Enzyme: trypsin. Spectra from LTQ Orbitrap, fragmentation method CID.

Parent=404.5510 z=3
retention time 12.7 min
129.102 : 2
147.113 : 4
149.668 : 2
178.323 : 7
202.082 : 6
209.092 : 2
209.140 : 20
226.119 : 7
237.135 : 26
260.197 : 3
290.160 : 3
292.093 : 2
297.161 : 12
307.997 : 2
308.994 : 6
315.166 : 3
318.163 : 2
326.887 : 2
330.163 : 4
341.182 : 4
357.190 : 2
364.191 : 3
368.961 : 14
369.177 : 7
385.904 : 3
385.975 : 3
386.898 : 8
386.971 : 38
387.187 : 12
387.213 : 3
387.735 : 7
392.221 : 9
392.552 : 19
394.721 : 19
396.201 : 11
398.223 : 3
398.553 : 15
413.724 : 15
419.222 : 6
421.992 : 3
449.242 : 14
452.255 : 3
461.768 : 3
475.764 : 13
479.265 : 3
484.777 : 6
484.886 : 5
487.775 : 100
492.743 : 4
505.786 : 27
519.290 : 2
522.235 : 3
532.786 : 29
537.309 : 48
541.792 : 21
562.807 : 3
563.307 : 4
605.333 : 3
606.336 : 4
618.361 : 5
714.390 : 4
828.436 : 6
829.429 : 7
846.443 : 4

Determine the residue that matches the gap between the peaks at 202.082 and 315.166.
The two peaks differ by 113.084; this matches leucine or isoleucine (L/I), residue mass 113.084.

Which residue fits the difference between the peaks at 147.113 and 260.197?
gap=113.084; residue=leucine or isoleucine (L/I); residue mass=113.084

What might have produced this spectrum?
{"SNIAVHNSEIK": "99%"}

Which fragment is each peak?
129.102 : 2 y(1)-H2O
147.113 : 4 y(1)
149.668 : 2 ?
178.323 : 7 ?
202.082 : 6 b(2)
209.092 : 2 ?
209.140 : 20 ?
226.119 : 7 ?
237.135 : 26 ?
260.197 : 3 y(2)
290.160 : 3 ?
292.093 : 2 ?
297.161 : 12 ?
307.997 : 2 ?
308.994 : 6 ?
315.166 : 3 b(3)
318.163 : 2 ?
326.887 : 2 ?
330.163 : 4 ?
341.182 : 4 ?
357.190 : 2 ?
364.191 : 3 y(6)^2+
368.961 : 14 ?
369.177 : 7 b(4)-NH3
385.904 : 3 ?
385.975 : 3 ?
386.898 : 8 ?
386.971 : 38 ?
387.187 : 12 ?
387.213 : 3 ?
387.735 : 7 ?
392.221 : 9 ?
392.552 : 19 ?
394.721 : 19 ?
396.201 : 11 ?
398.223 : 3 ?
398.553 : 15 ?
413.724 : 15 y(7)^2+
419.222 : 6 ?
421.992 : 3 ?
449.242 : 14 y(8)^2+
452.255 : 3 ?
461.768 : 3 ?
475.764 : 13 ?
479.265 : 3 ?
484.777 : 6 ?
484.886 : 5 ?
487.775 : 100 ?
492.743 : 4 ?
505.786 : 27 y(9)^2+
519.290 : 2 ?
522.235 : 3 ?
532.786 : 29 ?
537.309 : 48 ?
541.792 : 21 ?
562.807 : 3 y(10)^2+
563.307 : 4 y(10)^2+ iso1
605.333 : 3 ?
606.336 : 4 ?
618.361 : 5 ?
714.390 : 4 ?
828.436 : 6 ?
829.429 : 7 ?
846.443 : 4 ?